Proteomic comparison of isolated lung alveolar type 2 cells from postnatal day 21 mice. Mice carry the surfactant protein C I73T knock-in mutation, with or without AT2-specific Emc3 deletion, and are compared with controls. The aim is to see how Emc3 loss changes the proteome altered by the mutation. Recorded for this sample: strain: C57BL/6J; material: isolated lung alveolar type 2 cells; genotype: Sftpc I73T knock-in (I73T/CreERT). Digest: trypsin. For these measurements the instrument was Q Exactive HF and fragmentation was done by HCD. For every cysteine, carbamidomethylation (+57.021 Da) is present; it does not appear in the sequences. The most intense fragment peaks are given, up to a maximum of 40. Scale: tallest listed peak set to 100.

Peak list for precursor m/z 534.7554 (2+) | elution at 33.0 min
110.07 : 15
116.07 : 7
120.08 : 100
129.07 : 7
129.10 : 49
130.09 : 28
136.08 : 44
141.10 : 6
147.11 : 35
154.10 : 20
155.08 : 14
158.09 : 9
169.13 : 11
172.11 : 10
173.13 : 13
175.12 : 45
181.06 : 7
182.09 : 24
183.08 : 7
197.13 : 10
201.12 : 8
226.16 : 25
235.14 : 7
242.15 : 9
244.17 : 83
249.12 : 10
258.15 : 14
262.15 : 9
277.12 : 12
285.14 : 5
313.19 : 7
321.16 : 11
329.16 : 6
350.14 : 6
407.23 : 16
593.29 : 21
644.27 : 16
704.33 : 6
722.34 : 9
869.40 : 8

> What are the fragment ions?
imm F (120.08); y2 (244.17); y1-18 (129.10); imm Y (136.08); y1 (147.11); y1-17 (130.09); y2-18 (226.16); b2-18 (182.09); y5 (593.29); y3 (407.23); b6-18 (644.27); int. FE (277.12); a2 (172.11); int. FE-28 (249.12); y6 (722.34); y7 (869.40); b2-17 (183.08); y6-18 (704.33); int. GEY (350.14); b3-18 (329.16)

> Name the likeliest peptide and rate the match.
QAFEGEYPK
Estimated probability: 0.99
Other candidates: none found

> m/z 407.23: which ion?
m/z 407.23: y3, the last 3 residues (YPK), charge 1+.

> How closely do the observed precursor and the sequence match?
Theoretical m/z 534.7535; mass error +3.6 ppm.